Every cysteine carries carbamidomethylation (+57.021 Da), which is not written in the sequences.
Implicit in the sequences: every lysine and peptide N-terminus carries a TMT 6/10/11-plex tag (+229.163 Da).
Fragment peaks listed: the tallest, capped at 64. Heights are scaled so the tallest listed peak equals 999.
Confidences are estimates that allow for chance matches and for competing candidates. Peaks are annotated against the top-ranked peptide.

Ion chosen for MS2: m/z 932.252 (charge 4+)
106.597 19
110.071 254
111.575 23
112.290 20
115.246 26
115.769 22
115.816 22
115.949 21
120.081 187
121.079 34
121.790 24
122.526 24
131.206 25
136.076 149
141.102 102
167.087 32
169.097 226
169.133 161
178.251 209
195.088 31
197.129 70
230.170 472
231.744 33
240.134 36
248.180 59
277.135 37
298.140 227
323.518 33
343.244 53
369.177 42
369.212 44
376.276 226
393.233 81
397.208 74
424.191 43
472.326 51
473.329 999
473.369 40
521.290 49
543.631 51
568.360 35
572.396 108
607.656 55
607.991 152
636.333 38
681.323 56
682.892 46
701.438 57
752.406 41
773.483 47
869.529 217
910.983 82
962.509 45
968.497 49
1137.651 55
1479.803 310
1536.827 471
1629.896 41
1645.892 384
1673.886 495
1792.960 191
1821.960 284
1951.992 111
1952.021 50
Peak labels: 376.276 -> y1 +K, 473.329 -> y2 +P, 572.396 -> y3 +V, 701.438 -> y4 +E, 869.529 -> y6 +PA, 393.233 -> b1 +Y, 521.290 -> b2 +Q, 681.323 -> b3 +C, 1137.651 -> b5 +VK, 682.892 -> b7^2 +LN, 1479.803 -> b8 +D, 1536.827 -> b9 +G, 1673.886 -> b10 +H, 910.983 -> b11^2 +F, 607.656 -> b11^3, 1951.992 -> b12 +M, 1645.892 -> a10, 141.102 -> AP-CO internal, 169.097 -> AP internal, 169.133 -> PV-CO internal, 195.088 -> GH internal, 197.129 -> PV internal, 240.134 -> APA internal, 298.140 -> PAE internal, 369.177 -> APAE internal, 397.208 -> PAEV internal, 110.071 -> imm. H, 120.081 -> imm. F, 136.076 -> imm. Y, 230.170 -> intact tag
Best match: YQCVKLNDGHFMPVLGFGTYAPAEVPK (almost certain, 99%)
Modified residues: only the fixed ones | Calculated monoisotopic mass: 3724.9718 Da | Bond coverage: 15 of 26 | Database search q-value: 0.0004 | Precursor neutral mass: 3724.979 Da

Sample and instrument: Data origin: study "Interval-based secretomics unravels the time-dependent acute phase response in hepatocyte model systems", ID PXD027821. The sample analysed here came from Homo sapiens. The study measures time-resolved protein secretion of the hepatocyte cell lines HepG2 and HepaRG after acute-phase stimulation with IL1b or IL6, using short serum-free collection windows over several days. It also tests ADAM and matrix metalloprotease inhibitors, such as TAPI-0, for their effect on cell surface shedding. Samples were multiplexed with TMT labels. Conditions of this sample: material: secretome (cell culture supernatant). The protease here was trypsin. Recorded on Q Exactive.